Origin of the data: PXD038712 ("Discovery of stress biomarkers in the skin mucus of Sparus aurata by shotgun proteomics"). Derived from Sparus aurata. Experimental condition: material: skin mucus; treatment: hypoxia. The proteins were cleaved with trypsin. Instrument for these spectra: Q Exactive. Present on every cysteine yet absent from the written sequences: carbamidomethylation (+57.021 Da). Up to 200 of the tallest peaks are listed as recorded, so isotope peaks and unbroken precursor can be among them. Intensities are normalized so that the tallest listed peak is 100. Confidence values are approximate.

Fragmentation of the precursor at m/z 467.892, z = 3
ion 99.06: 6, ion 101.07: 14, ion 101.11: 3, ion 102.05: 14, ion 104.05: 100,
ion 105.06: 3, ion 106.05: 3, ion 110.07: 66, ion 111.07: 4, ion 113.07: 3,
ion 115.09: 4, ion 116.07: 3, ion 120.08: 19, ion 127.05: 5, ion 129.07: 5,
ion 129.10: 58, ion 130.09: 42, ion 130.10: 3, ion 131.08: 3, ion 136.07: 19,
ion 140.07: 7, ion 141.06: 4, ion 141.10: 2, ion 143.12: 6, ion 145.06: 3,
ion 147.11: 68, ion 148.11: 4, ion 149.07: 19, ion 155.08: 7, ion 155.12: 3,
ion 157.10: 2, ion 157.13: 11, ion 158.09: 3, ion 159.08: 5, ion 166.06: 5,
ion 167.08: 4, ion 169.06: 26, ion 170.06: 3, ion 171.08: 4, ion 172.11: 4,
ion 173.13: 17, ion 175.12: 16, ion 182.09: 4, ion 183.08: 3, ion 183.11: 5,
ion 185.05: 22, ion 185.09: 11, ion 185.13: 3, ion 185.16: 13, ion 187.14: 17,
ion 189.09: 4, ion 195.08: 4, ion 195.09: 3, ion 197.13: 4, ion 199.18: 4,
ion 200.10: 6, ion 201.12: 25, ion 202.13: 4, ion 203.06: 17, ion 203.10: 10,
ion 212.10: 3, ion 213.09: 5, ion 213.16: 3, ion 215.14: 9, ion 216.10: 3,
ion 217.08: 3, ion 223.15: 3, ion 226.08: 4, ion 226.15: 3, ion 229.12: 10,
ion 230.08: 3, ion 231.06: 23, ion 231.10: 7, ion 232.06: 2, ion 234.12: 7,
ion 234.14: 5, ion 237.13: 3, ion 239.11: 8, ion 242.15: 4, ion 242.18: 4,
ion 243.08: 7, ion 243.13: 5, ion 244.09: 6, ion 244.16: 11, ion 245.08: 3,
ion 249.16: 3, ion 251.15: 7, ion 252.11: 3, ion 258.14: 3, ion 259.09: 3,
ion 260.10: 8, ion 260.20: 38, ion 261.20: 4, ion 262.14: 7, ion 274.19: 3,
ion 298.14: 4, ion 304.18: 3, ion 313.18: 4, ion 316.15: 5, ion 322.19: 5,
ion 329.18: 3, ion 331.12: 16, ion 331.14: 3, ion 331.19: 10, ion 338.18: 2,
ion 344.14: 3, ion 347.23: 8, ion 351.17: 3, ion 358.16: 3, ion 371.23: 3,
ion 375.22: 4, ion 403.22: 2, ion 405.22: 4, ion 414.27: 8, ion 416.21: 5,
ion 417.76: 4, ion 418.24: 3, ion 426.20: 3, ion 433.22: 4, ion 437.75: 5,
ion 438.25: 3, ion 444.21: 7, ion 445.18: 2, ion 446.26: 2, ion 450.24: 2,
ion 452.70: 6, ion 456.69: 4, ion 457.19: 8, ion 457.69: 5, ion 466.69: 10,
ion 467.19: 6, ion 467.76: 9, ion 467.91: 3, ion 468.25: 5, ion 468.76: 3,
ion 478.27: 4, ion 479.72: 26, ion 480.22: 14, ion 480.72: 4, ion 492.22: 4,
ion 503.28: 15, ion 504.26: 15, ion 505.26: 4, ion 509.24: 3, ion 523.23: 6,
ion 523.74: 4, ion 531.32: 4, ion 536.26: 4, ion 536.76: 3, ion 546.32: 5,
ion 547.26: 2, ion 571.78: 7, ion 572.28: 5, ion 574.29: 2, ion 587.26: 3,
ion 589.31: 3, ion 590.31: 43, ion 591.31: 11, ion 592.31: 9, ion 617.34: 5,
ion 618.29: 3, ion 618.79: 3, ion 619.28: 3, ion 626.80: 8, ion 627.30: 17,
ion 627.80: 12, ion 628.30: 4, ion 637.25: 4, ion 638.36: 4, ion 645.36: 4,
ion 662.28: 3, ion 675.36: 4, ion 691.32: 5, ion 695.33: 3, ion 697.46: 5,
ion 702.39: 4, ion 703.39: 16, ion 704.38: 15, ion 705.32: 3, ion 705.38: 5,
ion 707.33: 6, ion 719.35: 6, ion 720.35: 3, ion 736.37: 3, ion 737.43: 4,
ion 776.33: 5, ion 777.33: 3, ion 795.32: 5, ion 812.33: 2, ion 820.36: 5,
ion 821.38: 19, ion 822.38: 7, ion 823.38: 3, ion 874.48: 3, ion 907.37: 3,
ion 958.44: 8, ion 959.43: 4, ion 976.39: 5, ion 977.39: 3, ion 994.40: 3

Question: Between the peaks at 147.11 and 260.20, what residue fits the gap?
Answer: The two peaks differ by 113.09; this matches leucine or isoleucine (L/I), residue mass 113.08.

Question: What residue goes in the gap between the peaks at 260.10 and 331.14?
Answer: A gap of 71.04 fits alanine (A), residue mass 71.04.

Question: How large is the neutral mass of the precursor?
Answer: Take the m/z, subtract 1.00728, multiply what remains by 3, and you get 1400.654 Da.

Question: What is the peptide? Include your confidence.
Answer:
1. MQALHNDNMSLK | near certain, 99%

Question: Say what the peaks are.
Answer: 147.11 [y(1)]; 260.20 [y(2)]; 347.23 [y(3)]; 478.27 [y(4)]; 707.33 [y(6)]; 821.38 [y(7)]; 958.44 [y(8)]; 479.72 [y(8)^2]; 536.26 [y(9)^2]; 571.78 [y(10)^2]; 260.10 [b(2)]; 331.14 [b(3)]; 695.33 [b(6)]; 129.10 [y(1)-H2O]; 130.09 [y(1)-NH3]; 242.18 [y(2)-H2O]; 574.29 [y(5)-H2O]; 626.80 [y(11)-H2O^2]; 627.30 [y(11)-NH3^2]; 243.08 [b(2)-NH3]; 907.37 [b(8)-NH3]; 313.18 [QAL internal]; 322.19 [ALH internal]; 450.24 [QALH internal]; 101.07 [imm. Q]; 101.11 [imm. K]; 104.05 [imm. M]; 110.07 [imm. H]; 105.06 [imm. M isotope]; 111.07 [imm. H isotope]; 130.10 [y(1)-H2O isotope]; 148.11 [y(1) isotope]; 261.20 [y(2) isotope]; 480.22 [y(8)^2 isotope]; 480.72 [y(8)^2 2nd isotope]; 536.76 [y(9)^2 isotope]; 572.28 [y(10)^2 isotope]; 627.80 [y(11)-NH3^2 isotope]; 628.30 [y(11)-NH3^2 2nd isotope]; 822.38 [y(7) isotope]; 823.38 [y(7) 2nd isotope]; 959.43 [y(8) isotope]

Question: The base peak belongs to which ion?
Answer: The ion imm. M gives the peak at m/z 104.05; it corresponds to the immonium ion of methionine.

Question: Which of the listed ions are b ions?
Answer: b2, b3 and b6.